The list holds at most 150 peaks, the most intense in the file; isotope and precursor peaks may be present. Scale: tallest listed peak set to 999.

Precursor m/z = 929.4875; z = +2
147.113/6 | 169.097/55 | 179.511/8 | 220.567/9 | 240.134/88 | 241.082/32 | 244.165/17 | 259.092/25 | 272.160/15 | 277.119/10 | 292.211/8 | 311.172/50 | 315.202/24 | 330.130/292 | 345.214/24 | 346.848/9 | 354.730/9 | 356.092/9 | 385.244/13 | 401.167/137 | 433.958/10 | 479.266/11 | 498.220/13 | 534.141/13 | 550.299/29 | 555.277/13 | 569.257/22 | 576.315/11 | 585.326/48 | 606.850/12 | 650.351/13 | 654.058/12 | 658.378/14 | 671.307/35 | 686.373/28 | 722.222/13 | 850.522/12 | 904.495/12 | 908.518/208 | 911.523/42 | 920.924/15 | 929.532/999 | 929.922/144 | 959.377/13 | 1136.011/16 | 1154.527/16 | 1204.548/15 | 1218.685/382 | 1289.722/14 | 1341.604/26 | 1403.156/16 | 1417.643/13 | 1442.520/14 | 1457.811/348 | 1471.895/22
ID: (ac)-SEAAPAAPAAAPPAEKAPAK
Reliability: 90%
Calculated mass: 1856.9632 Da
Precursor mass error: -1.5 ppm
Share of listed intensity explained: 49%
Bonds covered: 9 of 19
Measured neutral mass: 1856.960 Da
Stretches of unproven order: S1-E2, P8-A11, P12-A17, P18-A19
Fragment assignments: y1 = 147.113; int. AP = 169.097; int. AAP = 240.134; b2-H2O = 241.082; b2 = 259.092; int. AAPA = 311.172; y3 = 315.202; b3 = 330.130; b4 = 401.167; b5 = 498.220; b6 = 569.257; y9 = 908.518; y13 = 1218.685; y14 = 1289.722; y16 = 1457.811

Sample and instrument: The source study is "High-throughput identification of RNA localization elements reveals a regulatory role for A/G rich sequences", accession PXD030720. Species: Mus musculus. The sample: material: RNA pull-down eluate from differentiated neuronal cell lysate; extract: desthiobiotinylated RNA affinity purification. Peptides were produced with trypsin as the protease. For these measurements the instrument was Q Exactive HF. Fragment peaks have been charge-reduced to 1+ wherever their charge could be determined.